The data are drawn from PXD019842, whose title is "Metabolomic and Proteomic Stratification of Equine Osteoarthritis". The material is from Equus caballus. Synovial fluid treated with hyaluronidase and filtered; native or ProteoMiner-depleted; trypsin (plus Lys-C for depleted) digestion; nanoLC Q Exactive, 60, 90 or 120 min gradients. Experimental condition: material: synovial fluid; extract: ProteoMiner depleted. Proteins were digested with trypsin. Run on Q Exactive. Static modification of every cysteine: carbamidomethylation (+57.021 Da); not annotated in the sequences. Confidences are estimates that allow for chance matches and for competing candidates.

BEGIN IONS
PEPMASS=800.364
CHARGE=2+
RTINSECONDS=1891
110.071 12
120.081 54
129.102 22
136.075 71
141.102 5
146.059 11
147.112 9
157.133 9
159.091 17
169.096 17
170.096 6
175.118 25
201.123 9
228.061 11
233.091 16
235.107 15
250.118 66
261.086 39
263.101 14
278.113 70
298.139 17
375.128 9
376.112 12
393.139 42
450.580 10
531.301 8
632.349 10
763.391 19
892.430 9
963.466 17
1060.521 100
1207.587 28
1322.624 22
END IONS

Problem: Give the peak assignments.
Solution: 175.118: y1 +R, 531.301: y4 +GLW, 632.349: y5 +T, 763.391: y6 +M, 892.430: y7 +E, 963.466: y8 +A, 1060.521: y9 +P, 1207.587: y10 +F, 1322.624: y11 +D, 278.113: b2 +NY, 393.139: b3 +D, 261.086: b2-NH3, 375.128: b3-H2O, 376.112: b3-NH3, 250.118: a2, 141.102: PA-CO internal, 169.096: PA internal, 235.107: DF-CO internal, 263.101: DF internal, 298.139: PAE internal, 120.081: imm(F), 136.075: imm(Y), 159.091: imm(W)

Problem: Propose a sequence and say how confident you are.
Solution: NYDFPAEMTGLWR - 99%

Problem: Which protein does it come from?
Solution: Chloride intracellular channel protein (CLIC5, A0A3Q2H2M2), residues 365 to 377.

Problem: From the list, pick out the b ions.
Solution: b2 and b3.

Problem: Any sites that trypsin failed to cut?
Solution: No.

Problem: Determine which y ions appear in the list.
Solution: y1, y4, y5, y6, y7, y8, y9, y10 and y11.